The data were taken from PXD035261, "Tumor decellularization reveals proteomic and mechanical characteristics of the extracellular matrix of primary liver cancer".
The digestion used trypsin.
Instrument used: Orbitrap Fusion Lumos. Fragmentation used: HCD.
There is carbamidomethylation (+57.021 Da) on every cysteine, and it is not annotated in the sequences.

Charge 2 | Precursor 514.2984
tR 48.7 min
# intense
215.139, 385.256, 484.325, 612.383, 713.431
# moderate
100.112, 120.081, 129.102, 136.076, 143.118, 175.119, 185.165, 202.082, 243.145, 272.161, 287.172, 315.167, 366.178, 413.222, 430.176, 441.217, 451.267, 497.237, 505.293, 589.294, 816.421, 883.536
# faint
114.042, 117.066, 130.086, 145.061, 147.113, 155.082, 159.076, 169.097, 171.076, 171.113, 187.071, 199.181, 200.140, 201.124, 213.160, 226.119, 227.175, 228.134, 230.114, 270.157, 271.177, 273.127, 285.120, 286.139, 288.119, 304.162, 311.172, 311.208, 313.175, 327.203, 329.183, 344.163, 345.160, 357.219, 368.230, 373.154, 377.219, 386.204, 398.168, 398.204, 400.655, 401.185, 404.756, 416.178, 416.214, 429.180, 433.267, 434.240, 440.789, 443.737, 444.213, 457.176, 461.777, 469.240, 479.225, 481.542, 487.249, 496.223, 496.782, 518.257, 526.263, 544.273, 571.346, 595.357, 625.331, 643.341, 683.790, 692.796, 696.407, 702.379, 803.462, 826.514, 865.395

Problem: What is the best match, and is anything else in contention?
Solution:
* SGGLTQVPLR - high

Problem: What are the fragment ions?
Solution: y1 175.119; y3 385.256; y4 484.325; y5 612.383; y6 713.431; y6 2+ 357.219; y7 826.514; y8 883.536; b2 145.061; b3 202.082; b4 315.167; b5 416.214; b6 544.273; b7 643.341; y2-NH3 271.177; y3-NH3 368.230; y5-NH3 595.357; y6-NH3 696.407; y7-H2O 2+ 404.756; y8-H2O 2+ 433.267; y9-H2O 2+ 461.777; b5-H2O 398.204; b6-H2O 526.263; b7-H2O 625.331; a2 117.066; a4 287.172; prec-H2O 2+ 505.293; GL-CO internal 143.118; GL internal 171.113; QV-CO internal 200.140; LT internal 215.139; QV internal 228.134; TQ internal 230.114; GLT internal 272.161; TQV-H2O internal 311.172; TQV internal 329.183

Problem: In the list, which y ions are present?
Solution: y1, y3, y4, y5, y6, y7 and y8.

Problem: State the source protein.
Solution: Chordin (CHRD, Q9H2X0), residues 326 to 335.

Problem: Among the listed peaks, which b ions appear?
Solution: b2, b3, b4, b5, b6 and b7.

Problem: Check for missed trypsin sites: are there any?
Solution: Count: 0.